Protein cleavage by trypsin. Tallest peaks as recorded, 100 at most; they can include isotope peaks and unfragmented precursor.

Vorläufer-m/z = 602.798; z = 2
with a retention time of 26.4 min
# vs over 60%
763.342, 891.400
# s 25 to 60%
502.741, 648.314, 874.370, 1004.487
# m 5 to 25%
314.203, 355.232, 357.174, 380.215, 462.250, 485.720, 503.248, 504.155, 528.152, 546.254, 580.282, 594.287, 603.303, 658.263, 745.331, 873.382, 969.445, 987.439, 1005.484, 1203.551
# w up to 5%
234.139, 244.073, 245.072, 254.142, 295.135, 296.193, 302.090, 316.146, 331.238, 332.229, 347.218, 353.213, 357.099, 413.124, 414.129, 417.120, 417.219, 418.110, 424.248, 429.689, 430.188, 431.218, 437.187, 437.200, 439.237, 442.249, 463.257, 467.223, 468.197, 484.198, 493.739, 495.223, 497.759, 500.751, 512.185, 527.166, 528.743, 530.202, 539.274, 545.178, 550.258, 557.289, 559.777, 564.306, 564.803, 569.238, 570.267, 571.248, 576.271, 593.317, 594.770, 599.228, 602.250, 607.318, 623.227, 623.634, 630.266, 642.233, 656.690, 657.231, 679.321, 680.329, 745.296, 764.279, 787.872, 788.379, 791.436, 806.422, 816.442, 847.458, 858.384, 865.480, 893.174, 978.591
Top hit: SILQDGEDISK (confidence 99%)
Intensity explained: 59%
Peptide ends: one end was not made by the enzyme
Residues whose order the peaks leave open: S1-I2, G6-E7, S10-K11
Annotated peaks:
ion	m/z
y7	763.342
y8	891.400
y9++	502.741
y9	1004.487
y8-NH3	874.370
y6	648.314
y9 M+1	1005.484
int(LQD)	357.174
b3	314.203
y9-NH3	987.439
p-NH3++	594.287
y4	462.250
int(ILQ)	355.232
y7-H2O	745.331
y8-H2O	873.382
y2	234.139
int(DGED)	417.120
y8-H2O++	437.200
b5	557.289
b3-H2O	296.193
b8	858.384
b4-H2O	424.248
y9-H2O++	493.739
y6-NH3++	316.146
y4 M+1	463.257
b5-H2O	539.274